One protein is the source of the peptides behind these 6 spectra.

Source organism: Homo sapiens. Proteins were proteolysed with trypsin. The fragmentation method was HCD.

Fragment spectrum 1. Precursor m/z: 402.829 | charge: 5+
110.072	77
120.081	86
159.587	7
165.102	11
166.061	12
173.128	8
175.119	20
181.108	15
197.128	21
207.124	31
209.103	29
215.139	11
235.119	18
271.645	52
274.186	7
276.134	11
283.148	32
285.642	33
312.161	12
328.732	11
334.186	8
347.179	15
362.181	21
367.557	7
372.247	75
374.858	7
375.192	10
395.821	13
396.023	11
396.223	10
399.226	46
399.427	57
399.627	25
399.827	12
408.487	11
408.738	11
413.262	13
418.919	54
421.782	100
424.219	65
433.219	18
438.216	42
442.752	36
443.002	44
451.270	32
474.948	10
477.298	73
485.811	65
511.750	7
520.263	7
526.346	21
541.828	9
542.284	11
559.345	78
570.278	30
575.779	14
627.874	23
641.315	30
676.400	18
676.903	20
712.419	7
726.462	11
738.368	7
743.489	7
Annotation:
110.072,imm H
120.081,imm F
175.119,y1
181.108,internal-HA-CO
207.124,internal-PH-CO
209.103,internal-HA
215.139,a2
235.119,internal-PH
274.186,y2
276.134,internal-FQ
285.642,b5-H2O++
328.732,y5++
362.181,b3-H2O
372.247,y6++
399.226,precursor-H2O^5
399.427,precursor-NH3^5
399.627,precursor-NH3^5 13C
399.827,precursor-NH3^5 13C2
413.262,y3-NH3
418.919,y10+++
421.782,y7++
433.219,b4-H2O
438.216,b8-H2O++
451.270,y11+++
474.948,y12+++
477.298,y8-NH3++
485.811,y8++
511.750,b9-H2O++
526.346,y4-NH3
559.345,y9++
570.278,b5-H2O
575.779,b10-H2O++
627.874,y10++
641.315,b6-H2O
676.400,y11++
676.903,y11++ 13C
726.462,y6-NH3
738.368,b7-H2O
743.489,y6
Candidate: ELHAHAPHFQVSLLRVR, almost certain

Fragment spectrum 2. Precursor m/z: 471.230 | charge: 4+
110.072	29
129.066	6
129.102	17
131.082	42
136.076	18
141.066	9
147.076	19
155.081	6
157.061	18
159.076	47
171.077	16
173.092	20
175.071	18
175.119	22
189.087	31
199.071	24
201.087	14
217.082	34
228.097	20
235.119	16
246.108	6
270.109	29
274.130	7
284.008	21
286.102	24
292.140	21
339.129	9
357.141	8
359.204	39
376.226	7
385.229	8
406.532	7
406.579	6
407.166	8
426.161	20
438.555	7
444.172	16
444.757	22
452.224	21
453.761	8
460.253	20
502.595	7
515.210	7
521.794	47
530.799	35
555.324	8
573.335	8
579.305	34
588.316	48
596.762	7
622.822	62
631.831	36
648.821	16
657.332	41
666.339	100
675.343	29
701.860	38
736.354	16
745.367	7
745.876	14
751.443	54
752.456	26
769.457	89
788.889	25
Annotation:
110.072,imm H
131.082,a2
141.066,b2-H2O
147.076,internal-SS-CO
155.081,internal-GP
157.061,internal-SS-H2O
159.076,b2
175.071,internal-SS
175.119,y1
189.087,internal-SE-CO
199.071,internal-SE-H2O
217.082,internal-SE
228.097,internal-SSA-H2O
235.119,internal-PH
246.108,internal-SSA
270.109,b3-H2O
292.140,internal-GPH
357.141,b4-H2O
359.204,y3
376.226,y7-H2O++
385.229,y7++
407.166,internal-DGPH
444.172,b5-H2O
444.757,y8-H2O++
453.761,y8++
460.253,y4
515.210,b6-H2O
521.794,y10-H2O++
530.799,y10++
555.324,y5-H2O
573.335,y5
579.305,y11-H2O++
588.316,y11++
622.822,y12-H2O++
631.831,y12++
666.339,y13-H2O++
675.343,y13++
701.860,y14-H2O++
745.367,y15-H2O++
751.443,y7-H2O
769.457,y7
788.889,y16-H2O++
Candidate: ASESSASSDGPHPVITPSR, almost certain

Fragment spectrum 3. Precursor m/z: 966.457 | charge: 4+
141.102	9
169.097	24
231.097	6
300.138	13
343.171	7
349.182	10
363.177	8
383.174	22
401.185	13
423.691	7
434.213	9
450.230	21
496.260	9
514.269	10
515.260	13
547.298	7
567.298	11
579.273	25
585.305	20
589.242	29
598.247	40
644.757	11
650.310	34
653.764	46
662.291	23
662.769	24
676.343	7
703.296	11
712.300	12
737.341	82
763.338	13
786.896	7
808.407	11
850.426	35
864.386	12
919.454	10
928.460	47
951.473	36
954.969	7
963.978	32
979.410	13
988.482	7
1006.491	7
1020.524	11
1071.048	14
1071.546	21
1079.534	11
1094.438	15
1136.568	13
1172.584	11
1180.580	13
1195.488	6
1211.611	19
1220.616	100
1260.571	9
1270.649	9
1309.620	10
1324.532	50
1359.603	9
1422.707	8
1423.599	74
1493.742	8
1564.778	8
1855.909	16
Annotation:
141.102,internal-PA-CO
169.097,internal-PA
231.097,internal-TE
300.138,internal-PAM
343.171,b3
349.182,y3
363.177,internal-APGH
401.185,internal-PAMT
423.691,b8-H2O++
434.213,internal-PGHAA
450.230,y4
514.269,internal-PAMTL
515.260,b5
547.298,internal-PGHAAL
579.273,y5
585.305,internal-PAMTLA
589.242,b11-H2O++
598.247,b11++
650.310,y6
653.764,b12-H2O++
662.291,b6
662.769,b12++
703.296,b13-H2O++
712.300,b13++
737.341,y7
763.338,b7
850.426,y8
864.386,b8
919.454,y18-H2O++
928.460,y18++
951.473,y9
954.969,y19-H2O++
963.978,y19++
979.410,b9
1020.524,y20++
1071.048,y21++
1071.546,y21++ 13C
1079.534,y10
1094.438,b10
1136.568,y22++
1180.580,y11
1195.488,b11
1211.611,y24-H2O++
1220.616,y24++
1309.620,y12
1324.532,b12
1359.603,b13-CH4SO
1422.707,y13
1423.599,b13
1493.742,y14
1564.778,y15
1855.909,y18
Candidate: RADTAM[+15.9949]TTDDTEVPAMTLAPGHAALETQTLSAETSSR, almost certain

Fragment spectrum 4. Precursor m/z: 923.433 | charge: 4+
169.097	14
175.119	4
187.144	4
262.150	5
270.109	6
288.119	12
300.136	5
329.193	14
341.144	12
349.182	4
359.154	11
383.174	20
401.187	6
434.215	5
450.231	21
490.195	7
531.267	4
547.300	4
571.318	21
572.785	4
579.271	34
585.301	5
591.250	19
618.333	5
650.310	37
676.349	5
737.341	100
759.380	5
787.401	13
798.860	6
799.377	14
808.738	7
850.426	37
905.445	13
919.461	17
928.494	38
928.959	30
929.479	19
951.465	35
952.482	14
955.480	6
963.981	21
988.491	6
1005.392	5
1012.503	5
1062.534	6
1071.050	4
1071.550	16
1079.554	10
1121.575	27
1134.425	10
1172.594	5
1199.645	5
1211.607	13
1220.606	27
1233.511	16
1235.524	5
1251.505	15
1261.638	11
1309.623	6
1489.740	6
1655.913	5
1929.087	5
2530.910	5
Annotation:
169.097,internal-PA
175.119,y1
262.150,y2
270.109,b3-H2O
288.119,b3
300.136,internal-PAM
341.144,b4-H2O
349.182,y3
359.154,b4
401.187,internal-PAMT
434.215,internal-PGHAA
450.231,y4
490.195,b5
531.267,y10-H2O++
547.300,internal-PGHAAL
579.271,y5
591.250,b6
650.310,y6
737.341,y7
850.426,y8
919.461,y18-H2O++
951.465,y9
955.480,y19-NH3++
963.981,y19++
1005.392,b10-H2O
1062.534,y21-NH3++
1071.050,y21++
1134.425,b11-H2O
1211.607,y24-H2O++
1220.606,y24++
1233.511,b12-H2O
1251.505,b12
1261.638,y25-NH3++
1309.623,y12
Candidate: ADTAMTTDDTEVPAMTLAPGHAALETQTLSAETSSR, almost certain

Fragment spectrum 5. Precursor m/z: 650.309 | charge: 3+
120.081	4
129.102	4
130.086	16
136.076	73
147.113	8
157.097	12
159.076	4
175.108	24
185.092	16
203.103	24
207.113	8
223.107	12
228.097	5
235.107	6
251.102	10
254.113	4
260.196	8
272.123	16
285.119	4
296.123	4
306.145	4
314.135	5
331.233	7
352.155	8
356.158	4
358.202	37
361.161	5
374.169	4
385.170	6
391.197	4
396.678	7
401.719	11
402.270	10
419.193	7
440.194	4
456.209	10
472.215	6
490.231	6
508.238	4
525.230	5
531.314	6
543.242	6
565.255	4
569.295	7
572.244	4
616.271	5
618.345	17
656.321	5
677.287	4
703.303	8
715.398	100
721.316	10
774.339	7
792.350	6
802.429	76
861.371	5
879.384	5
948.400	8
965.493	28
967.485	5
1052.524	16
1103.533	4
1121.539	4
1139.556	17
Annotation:
120.081,imm F
129.102,y1-H2O
130.086,y1-NH3
136.076,imm Y
147.113,y1
159.076,internal-SA
175.108,a2
185.092,b2-H2O
203.103,b2
207.113,internal-SF-CO
223.107,internal-SY-CO
235.107,internal-SF
251.102,internal-SY
260.196,y2
272.123,b3-H2O
296.123,internal-PSE-H2O
306.145,internal-SFA
314.135,internal-PSE
331.233,y3
358.202,y7++
385.170,internal-PSEA
401.719,y8++
402.270,y4
419.193,b4-H2O
456.209,internal-PSEAA
490.231,b5-H2O
508.238,b5
531.314,y5
569.295,internal-PSEAAL
618.345,y6
715.398,y7
721.316,b8-H2O
792.350,b9-H2O
802.429,y8
879.384,b10-H2O
965.493,y9
1052.524,y10
1121.539,y11-H2O
1139.556,y11
Candidate: TTSFAGSSASSYSPSEAALK, almost certain

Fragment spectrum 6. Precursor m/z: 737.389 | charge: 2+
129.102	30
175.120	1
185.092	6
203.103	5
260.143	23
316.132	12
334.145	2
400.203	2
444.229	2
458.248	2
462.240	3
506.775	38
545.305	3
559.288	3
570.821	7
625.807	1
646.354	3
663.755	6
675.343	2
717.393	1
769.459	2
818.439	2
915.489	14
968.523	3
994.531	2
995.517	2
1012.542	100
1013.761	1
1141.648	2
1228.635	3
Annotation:
175.120,y1
185.092,b2-H2O
203.103,b2
260.143,internal-MK
316.132,b3-H2O
334.145,b3
444.229,b4-H2O
458.248,y9++
462.240,b4
506.775,y10++
545.305,y5
559.288,b5
570.821,y11++
646.354,y6
717.393,y7
818.439,y8
915.489,y9
994.531,y10-H2O
995.517,y10-NH3
1012.542,y10
1228.635,b12
Candidate: TTMKPPTATPTTAR, almost certain

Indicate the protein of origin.
Mucin-20 (MUC20, Q8N307).

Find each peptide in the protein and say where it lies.
RADTAMTTDDTEVPAMTLAPGHAALETQTLSAETSSR (31-67), ADTAMTTDDTEVPAMTLAPGHAALETQTLSAETSSR (32-67), ASESSASSDGPHPVITPSR (192-210), TTSFAGSSASSYSPSEAALK (563-582), TTMKPPTATPTTAR (634-647), ELHAHAPHFQVSLLRVR (691-707).

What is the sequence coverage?
Out of 709 residues, 107; that is 15%.